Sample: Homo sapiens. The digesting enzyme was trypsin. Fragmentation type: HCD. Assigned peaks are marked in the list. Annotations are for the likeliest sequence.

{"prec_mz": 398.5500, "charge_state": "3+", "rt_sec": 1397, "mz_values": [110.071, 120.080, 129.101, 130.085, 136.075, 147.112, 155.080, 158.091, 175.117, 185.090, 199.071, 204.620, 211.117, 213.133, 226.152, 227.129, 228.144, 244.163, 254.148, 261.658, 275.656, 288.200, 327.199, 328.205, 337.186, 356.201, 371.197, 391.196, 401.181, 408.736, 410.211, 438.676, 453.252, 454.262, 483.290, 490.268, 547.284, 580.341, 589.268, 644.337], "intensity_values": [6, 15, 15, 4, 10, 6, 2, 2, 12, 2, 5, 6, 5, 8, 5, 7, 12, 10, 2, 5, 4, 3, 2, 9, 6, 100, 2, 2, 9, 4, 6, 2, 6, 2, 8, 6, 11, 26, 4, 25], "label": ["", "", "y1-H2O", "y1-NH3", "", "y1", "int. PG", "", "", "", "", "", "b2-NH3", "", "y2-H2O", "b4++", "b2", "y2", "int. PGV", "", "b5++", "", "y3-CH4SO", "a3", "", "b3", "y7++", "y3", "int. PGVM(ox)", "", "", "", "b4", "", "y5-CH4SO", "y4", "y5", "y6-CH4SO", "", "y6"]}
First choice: ARQPPPGVM(ox)PK
Probability: 0.99
Close rivals: none in contention
Elemental formula: C52H88N16O14S | Calculated monoisotopic mass: 1192.6387 Da | Mass error: -8.8 ppm | Taxon: Homo sapiens